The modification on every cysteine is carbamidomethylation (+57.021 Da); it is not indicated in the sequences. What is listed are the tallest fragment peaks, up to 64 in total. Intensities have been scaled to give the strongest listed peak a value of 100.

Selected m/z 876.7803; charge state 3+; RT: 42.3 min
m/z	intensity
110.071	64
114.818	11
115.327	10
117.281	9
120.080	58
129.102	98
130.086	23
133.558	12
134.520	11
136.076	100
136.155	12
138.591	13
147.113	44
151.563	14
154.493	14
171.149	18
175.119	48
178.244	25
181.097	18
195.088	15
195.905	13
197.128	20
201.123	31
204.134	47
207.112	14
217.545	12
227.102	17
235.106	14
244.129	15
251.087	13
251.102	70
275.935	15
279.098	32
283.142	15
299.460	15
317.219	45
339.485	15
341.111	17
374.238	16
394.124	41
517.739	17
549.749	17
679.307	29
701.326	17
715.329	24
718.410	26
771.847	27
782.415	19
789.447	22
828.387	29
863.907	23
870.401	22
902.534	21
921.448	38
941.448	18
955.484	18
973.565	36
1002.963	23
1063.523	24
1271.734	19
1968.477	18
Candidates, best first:
#1 DYDLDKDGQIGHANIAIASSNILGK (prob. 0.90)
Modified residues: none
Formula: C113H182N32O40
Calculated monoisotopic mass: 2627.3191 Da
Share of listed intensity explained: 52%
Backbone bonds with an ion: 11 of 24
Order taken from the database: D1-Y2, L4-H12, A13-N14, S19-I22
Ion assignments:
  110.071 imm H
  129.102 y1-H2O
  130.086 y1-NH3
  136.076 imm Y
  147.113 y1
  195.088 int. GH
  204.134 y2
  244.129 int. DK
  251.102 a2
  279.098 b2
  317.219 y3
  394.124 b3
  679.307 b12^2+
  718.410 y7
  771.847 b14^2+
  789.447 y8
  828.387 b15^2+
  863.907 b16^2+
  902.534 y9
  973.565 y10
  1271.734 y13

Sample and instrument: The sample is from Prevotella intermedia ATCC 25611 = DSM 20706. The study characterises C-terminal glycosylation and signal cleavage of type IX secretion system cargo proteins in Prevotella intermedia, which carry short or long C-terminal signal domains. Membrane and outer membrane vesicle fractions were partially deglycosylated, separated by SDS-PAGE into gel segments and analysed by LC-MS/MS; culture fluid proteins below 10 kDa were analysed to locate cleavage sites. Sample conditions: strain: ATCC 25611; medium: brain-heart infusion and tryptic soy broth with hemin, vitamin K and cysteine; time: 24 h growth. Protein digestion was performed with trypsin. Recorded on Orbitrap Fusion Lumos.